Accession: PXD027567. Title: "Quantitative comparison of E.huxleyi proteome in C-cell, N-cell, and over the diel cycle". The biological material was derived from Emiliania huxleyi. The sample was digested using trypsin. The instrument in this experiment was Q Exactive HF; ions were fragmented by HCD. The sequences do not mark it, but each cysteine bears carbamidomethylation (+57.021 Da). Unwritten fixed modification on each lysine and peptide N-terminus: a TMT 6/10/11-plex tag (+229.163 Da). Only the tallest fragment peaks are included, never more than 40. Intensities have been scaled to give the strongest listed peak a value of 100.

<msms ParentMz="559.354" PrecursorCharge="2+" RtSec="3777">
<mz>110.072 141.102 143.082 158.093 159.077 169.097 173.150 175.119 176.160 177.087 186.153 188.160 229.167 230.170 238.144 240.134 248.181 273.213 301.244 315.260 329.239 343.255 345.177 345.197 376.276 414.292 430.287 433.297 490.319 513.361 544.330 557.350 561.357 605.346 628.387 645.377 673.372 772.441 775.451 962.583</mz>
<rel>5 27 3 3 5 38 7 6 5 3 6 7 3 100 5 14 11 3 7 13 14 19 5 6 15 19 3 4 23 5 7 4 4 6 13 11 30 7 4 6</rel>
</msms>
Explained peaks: y1 = 376.276 | y2 = 433.297 | y3 = 490.319 | y4 = 605.346 | y6 = 775.451 | b1 = 343.255 | b2 = 414.292 | b3 = 513.361 | b4 = 628.387 | a1 = 315.260 | tag ion = 230.170
Likeliest peptide: LAVDGGK (0.99)
Formula: C44[13C]8H90N10[15N]2O14; Calculated monoisotopic mass: 1116.6909 Da; Intensity explained: 46%; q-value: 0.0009; Protein: phenylalanine--tRNA ligase (EMIHUDRAFT_432334, R1C468); Residues: 7-13; Species: Emiliania huxleyi